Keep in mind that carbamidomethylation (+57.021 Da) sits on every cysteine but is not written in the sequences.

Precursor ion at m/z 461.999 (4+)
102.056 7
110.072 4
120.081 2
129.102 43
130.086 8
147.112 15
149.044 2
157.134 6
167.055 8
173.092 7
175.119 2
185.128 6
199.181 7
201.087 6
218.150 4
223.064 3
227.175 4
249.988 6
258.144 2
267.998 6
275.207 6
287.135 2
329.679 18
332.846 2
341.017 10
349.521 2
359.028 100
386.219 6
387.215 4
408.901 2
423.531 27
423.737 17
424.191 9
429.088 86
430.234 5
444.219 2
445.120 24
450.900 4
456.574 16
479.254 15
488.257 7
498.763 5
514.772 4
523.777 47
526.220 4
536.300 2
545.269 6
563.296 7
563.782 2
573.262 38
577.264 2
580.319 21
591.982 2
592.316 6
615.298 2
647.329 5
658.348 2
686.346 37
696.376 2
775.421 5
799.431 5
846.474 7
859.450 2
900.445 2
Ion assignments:
| m/z | ion |
|---|---|
| 147.112 | y1 |
| 275.207 | y2 |
| 647.329 | y5 |
| 846.474 | y7 |
| 423.737 | y7^2+ |
| 488.257 | y8^2+ |
| 523.777 | y9^2+ |
| 349.521 | y9^3+ |
| 580.319 | y10^2+ |
| 387.215 | y10^3+ |
| 591.982 | y15^3+ |
| 444.219 | b4 |
| 573.262 | b5 |
| 287.135 | b5^2+ |
| 686.346 | b6 |
| 799.431 | b7 |
| 129.102 | y1-H2O |
| 130.086 | y1-NH3 |
| 479.254 | y8-H2O^2+ |
| 514.772 | y9-H2O^2+ |
| 545.269 | a5 |
| 658.348 | a6 |
| 102.056 | imm E |
Putative peptide: ASREEILAQ[+0.9840]AKENEKK (99%)
Modifications: deamidation on Q9
Chemical formula: C77H133N23O29
Bond coverage: 10 of 15
Protein's organism: Homo sapiens
Neutral mass: 1843.967 Da
Order taken from the database: S2-E4, A10-K11, E12-E14

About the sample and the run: Species: Homo sapiens. Experimental condition: strain: HUVEC; material: endothelial cell lysate immunoprecipitate; genotype: p130Cas 15F mutant overexpression; treatment: VEGF; time: 10 min; extract: p130Cas IP; method: nanoLC-MS/MS Q Exactive, label-free DDA. enzyme=trypsin. The peptide ions were fragmented by HCD.